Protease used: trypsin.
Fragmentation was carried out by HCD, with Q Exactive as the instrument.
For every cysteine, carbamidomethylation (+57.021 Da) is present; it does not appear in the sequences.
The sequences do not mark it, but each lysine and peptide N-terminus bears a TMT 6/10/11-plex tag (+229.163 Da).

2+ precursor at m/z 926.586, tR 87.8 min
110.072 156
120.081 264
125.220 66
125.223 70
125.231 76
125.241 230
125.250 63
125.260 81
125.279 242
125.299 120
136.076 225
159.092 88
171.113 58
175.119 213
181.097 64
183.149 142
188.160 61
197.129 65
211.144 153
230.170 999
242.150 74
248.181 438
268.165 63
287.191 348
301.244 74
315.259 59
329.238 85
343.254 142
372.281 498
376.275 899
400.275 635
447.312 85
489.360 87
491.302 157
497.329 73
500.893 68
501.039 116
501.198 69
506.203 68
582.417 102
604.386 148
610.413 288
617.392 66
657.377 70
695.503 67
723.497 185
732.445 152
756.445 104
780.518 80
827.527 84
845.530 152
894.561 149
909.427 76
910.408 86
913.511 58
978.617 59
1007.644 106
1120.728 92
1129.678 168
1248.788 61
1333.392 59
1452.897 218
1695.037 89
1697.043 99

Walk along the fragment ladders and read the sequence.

The neutral mass of the precursor (m/z 926.586, 2+) is 1851.157 Da.

y-ion ladder, read starting at the C-terminus, from H2O plus a proton (19.018):
y1 376.275: +357.257 = K(+229.16)
y2 491.302: +115.027 = D
y3 604.386: +113.084 = L/I
y4 732.445: +128.059 = Q
y5 845.530: +113.085 = L/I
y? 1129.678: +284.148 = a gap consistent with Q + R
y? 1452.897: +323.219 = residues left unassigned
Taking the last y ion from MH+ leaves 399.27 = a gap consistent with A + V, or G + L/I, after taking off the terminal +229.16

Reading the b ions from the N-terminus, with a proton (1.007) as the start:
b1 287.191: +286.184 = G with the terminal +229.16
b2 400.275: +113.084 = L/I
b3 497.329: +97.054 = P
b4 610.413: +113.084 = L/I
b5 723.497: +113.084 = L/I
b6 780.518: +57.021 = G
b7 894.561: +114.043 = N
b8 1007.644: +113.083 = L/I
b9 1120.728: +113.084 = L/I
b10 1248.788: +128.060 = Q
Interval from the last b ion to the full peptide (MH+ less H2O): 585.37 = residues left unassigned

Spectrum assigned to GLPLLGNLLQLDK (calc. 1851.160 Da). The masses do not tell L from I, so that choice is not read from the ladders.

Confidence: 99%
What each peak is: int LG (171.113) | int LP-CO (183.149) | int LP (211.144) | intact tag (230.170) | int LQ (242.150) | b1 (287.191) | a2 (372.281) | y1 (376.275) | b2 (400.275) | y2 (491.302) | b3 (497.329) | a4 (582.417) | y3 (604.386) | b4 (610.413) | a5 (695.503) | b5 (723.497) | y4 (732.445) | b6 (780.518) | y5 (845.530) | b7 (894.561) | b8 (1007.644) | b9 (1120.728) | y8 (1129.678) | b10 (1248.788) | y11 (1452.897)